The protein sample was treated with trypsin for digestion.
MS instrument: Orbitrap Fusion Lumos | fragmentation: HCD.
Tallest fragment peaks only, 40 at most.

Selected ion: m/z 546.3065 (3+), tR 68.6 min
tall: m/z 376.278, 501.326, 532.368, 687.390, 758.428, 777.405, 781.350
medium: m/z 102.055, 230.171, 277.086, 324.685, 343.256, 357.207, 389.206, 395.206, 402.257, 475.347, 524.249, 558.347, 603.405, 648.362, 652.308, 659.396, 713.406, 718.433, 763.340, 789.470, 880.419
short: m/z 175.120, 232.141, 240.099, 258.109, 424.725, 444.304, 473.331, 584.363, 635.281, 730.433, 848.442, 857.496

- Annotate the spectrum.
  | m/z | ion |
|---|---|
| 376.278 | y1 +K(+229.16) |
| 475.347 | y2 +V |
| 532.368 | y3 +G |
| 603.405 | y4 +A |
| 718.433 | y5 +D |
| 789.470 | y6 +A |
| 402.257 | b2 +(+229.16)-TA |
| 501.326 | b3 +V |
| 648.362 | b4 +M(+15.99) |
| 777.405 | b5 +E |
| 848.442 | b6 +A |
| 584.363 | b4-CH4SO |
| 713.406 | b5-CH4SO |
| 473.331 | a3 |
| 258.109 | int(AAD) |
| 277.086 | int(M(+15.99)E) |
| 102.055 | immonium E |
| 230.171 | cleaved tag |

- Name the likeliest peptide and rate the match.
  (+229.16)-TAVM(+15.99)EAADAGVK(+229.16), firm, 99%

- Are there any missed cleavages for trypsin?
  No missed sites.

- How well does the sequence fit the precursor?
  From the calculated m/z, 546.3042, an error of +4.2 ppm follows.